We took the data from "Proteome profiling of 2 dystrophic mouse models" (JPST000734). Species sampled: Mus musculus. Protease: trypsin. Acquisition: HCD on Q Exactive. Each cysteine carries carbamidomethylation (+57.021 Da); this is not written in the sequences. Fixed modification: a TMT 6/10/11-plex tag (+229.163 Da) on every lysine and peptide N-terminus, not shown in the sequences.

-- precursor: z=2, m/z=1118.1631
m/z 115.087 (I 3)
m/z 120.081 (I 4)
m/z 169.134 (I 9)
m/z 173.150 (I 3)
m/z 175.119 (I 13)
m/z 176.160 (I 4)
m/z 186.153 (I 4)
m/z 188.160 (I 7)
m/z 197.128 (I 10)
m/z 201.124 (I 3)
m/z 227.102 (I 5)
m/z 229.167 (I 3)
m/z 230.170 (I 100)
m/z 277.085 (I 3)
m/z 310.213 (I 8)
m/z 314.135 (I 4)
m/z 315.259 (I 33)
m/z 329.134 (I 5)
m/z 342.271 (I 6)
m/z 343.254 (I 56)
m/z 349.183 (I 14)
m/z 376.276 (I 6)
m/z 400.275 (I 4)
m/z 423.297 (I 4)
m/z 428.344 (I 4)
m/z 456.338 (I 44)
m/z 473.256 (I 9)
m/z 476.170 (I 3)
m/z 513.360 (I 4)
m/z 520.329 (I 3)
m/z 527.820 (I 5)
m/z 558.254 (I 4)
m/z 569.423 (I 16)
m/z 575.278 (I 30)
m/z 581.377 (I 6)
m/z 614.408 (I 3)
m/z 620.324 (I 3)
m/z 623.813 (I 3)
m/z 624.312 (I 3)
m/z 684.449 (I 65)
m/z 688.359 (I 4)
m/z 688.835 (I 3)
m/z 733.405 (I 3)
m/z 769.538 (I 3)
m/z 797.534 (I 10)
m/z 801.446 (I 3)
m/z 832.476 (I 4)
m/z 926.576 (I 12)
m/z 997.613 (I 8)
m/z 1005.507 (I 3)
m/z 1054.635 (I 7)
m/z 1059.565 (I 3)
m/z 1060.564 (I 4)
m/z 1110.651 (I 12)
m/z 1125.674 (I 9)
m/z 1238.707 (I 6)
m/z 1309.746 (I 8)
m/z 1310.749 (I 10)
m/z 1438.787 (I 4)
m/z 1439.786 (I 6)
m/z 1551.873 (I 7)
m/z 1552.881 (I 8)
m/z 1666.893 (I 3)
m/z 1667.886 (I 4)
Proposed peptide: ILLDIEAGAPVLLIPESSR (0.99)
Elemental formula: C99[13C]4H176N23[15N]O30; Matched intensity: 82%; From protein: Vacuolar protein sorting 13D (Vps13d, B1ART2); Residues: 2023-2041; Species: Mus musculus; Residues whose order the peaks leave open: P10-L12, P15-E16
Matched peaks:
230.170	cleaved tag
684.449	b4
343.254	b1
456.338	b2
315.259	a1
575.278	y5
569.423	b3
349.183	y3
175.119	y1
1110.651	y10
926.576	b6
1310.749	y13 isotope
797.534	b5
197.128	internal PV
169.134	internal PV-CO
1125.674	b9
310.213	internal PVL
997.613	b7
1309.746	y13
1552.881	y15 isotope
1551.873	y15
1054.635	b8
1238.707	y12
1439.786	y14 isotope
227.102	internal PE
314.135	internal PES
1438.787	y14
428.344	a2
688.359	y6
423.297	internal PVLL
1667.886	y16 isotope
558.254	y5-NH3
1666.893	y16
769.538	a5
801.446	y7